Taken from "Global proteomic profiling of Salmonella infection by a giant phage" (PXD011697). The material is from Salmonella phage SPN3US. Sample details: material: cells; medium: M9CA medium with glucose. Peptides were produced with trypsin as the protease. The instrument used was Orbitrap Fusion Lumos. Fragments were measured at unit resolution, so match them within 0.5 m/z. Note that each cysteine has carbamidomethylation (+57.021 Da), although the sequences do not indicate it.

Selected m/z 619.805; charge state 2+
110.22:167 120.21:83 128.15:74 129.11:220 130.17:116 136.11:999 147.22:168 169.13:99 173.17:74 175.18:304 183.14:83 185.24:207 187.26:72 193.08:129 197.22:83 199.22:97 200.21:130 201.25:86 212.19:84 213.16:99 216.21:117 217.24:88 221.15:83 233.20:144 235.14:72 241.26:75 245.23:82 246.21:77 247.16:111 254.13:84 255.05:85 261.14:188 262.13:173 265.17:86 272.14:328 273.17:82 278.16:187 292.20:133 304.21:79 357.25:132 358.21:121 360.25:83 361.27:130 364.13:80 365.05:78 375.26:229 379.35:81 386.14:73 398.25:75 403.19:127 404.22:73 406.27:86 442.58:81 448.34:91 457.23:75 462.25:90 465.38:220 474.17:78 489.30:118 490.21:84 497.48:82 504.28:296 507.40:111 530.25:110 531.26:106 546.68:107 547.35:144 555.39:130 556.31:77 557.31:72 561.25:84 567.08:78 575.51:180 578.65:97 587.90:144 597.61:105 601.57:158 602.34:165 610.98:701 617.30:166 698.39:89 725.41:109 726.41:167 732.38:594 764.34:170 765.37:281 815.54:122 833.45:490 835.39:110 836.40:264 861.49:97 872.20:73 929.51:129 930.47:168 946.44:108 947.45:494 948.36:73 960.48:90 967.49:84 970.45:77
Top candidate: AGYNTIDEISR
How sure: secure, 99%
PTMs: none; Chemical formula: C52H83N15O20; Calculated mass: 1237.5939 Da; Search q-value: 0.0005; Order not shown by the fragments: A1-G2, I6-D7
Assignments:
b2 129.11
imm. Y 136.11
y1 175.18
y2 262.13
b3 292.20
y3-H2O 357.25
y3 375.26
b4 406.27
y8²⁺ 474.17
y4 504.28
b6-H2O 602.34
parent-H2O²⁺ 610.98
y6 732.38
y7 833.45
y8-H2O 929.51
y8-NH3 930.47
y8 947.45
y8 M+1 948.36
b9-NH3 960.48